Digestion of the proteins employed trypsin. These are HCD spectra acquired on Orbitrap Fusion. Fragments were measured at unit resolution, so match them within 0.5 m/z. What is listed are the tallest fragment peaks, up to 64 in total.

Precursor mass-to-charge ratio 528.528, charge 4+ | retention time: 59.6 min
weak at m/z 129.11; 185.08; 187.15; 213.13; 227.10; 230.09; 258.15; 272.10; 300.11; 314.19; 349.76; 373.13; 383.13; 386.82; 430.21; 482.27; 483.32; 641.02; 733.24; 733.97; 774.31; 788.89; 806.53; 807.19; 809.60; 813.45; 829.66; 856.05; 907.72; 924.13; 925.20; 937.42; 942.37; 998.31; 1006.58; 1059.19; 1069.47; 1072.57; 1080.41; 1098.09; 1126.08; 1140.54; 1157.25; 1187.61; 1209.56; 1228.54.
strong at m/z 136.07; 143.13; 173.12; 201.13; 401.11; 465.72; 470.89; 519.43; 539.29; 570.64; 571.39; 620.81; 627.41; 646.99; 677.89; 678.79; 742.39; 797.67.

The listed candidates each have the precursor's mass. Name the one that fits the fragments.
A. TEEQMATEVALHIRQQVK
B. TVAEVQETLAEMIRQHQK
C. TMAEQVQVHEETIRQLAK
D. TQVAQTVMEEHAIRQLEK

Choice B, TVAEVQETLAEMIRQHQK.

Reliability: 99%
Assigned peaks: 173.12 = a(2) | 677.89 = y(11)^2+ | 201.13 = b(2) | 570.64 = y(9)^2+ | 742.39 = y(12)^2+ | 627.41 = y(10)^2+ | 401.11 = b(4) | 470.89 = y(7)^2+ | 129.11 = y(1)-H2O | 856.05 = y(14)^2+ | 272.10 = b(3) | 482.27 = b(5)-H2O | 806.53 = y(13)^2+ | 383.13 = b(4)-H2O | 258.15 = y(2)-NH3 | 373.13 = a(4) | 809.60 = y(6) | 1069.47 = y(8) | 1140.54 = y(9)